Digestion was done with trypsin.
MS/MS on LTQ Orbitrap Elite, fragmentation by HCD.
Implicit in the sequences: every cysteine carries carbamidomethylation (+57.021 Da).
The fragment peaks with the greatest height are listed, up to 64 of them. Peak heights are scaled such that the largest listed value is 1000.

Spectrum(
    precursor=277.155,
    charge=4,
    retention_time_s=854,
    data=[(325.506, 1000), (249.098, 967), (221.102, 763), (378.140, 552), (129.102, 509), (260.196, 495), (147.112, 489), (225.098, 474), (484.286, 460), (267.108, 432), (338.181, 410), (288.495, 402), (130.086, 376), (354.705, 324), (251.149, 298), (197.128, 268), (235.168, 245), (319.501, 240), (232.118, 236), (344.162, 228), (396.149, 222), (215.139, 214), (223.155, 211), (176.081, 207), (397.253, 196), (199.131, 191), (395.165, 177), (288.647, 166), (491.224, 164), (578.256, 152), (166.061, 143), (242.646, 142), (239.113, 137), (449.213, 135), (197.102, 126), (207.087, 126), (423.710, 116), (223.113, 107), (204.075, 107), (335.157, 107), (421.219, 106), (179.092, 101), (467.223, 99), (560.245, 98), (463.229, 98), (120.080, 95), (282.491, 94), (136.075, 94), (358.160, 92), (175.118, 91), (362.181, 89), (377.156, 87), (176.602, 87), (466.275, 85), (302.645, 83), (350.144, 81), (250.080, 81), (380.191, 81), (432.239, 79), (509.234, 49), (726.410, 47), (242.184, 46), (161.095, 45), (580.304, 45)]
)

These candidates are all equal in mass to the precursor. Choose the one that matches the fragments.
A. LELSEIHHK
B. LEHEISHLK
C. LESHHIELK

(B)
For the b and y ions, the match counts are 3 for A, 12 for B and 7 for C.

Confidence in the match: 0.99
What each peak is: y1 147.11, y2 260.20, y3 397.25, y3++ 199.13, y4 484.29, y4++ 242.65, y6 726.41, y7++ 432.24, y7+++ 288.50, b3 380.19, b4 509.23, b7++ 423.71, y1-H2O 129.10, y1-NH3 130.09, y2-H2O 242.18, y4-H2O 466.28, y6-H2O++ 354.71, b3-H2O 362.18, b4-H2O 491.22, a2 215.14, internal ISH 338.18, internal EHE-H2O 378.14, internal EHE 396.15, internal HEIS 467.22